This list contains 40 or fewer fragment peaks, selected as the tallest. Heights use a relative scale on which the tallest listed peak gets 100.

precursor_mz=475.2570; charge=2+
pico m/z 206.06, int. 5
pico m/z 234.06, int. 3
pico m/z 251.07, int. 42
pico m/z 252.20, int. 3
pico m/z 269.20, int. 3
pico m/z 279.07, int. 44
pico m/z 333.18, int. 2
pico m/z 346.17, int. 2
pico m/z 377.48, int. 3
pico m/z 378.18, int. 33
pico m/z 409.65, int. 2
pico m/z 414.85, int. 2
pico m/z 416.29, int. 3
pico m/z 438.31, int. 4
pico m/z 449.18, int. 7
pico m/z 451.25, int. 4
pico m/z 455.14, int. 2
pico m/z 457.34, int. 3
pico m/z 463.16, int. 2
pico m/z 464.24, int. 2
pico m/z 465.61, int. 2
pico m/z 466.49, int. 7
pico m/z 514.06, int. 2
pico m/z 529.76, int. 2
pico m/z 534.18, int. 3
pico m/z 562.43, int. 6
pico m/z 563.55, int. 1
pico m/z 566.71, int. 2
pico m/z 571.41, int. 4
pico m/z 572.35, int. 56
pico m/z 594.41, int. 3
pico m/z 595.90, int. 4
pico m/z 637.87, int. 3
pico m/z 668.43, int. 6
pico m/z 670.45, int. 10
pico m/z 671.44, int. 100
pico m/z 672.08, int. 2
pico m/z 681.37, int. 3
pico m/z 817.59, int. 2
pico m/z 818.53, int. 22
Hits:
- MFVVGFNK(+8.01) [high]
Molecular formula: C39[13C]6H68N8[15N]2O10S
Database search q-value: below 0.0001
From protein: TatD related DNase (NWMN_0454, A0A0H3KEI4)
Protein positions: 33-40
Stretches of unproven order: V4-G5, N7-K8
Peak assignments:
251.07	a2
269.20	y2
279.07	b2
378.18	b3
416.29	y3
534.18	b5
572.35	y5
671.44	y6
681.37	b6
818.53	y7

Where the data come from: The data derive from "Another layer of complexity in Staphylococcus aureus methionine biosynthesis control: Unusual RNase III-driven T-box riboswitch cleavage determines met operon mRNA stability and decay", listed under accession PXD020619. The sample material stems from Staphylococcus aureus subsp. aureus str. Newman. Proteolysis was carried out with trypsin. Which fragmentation method? CID. The fragment scans are low resolution (about ±0.5 m/z).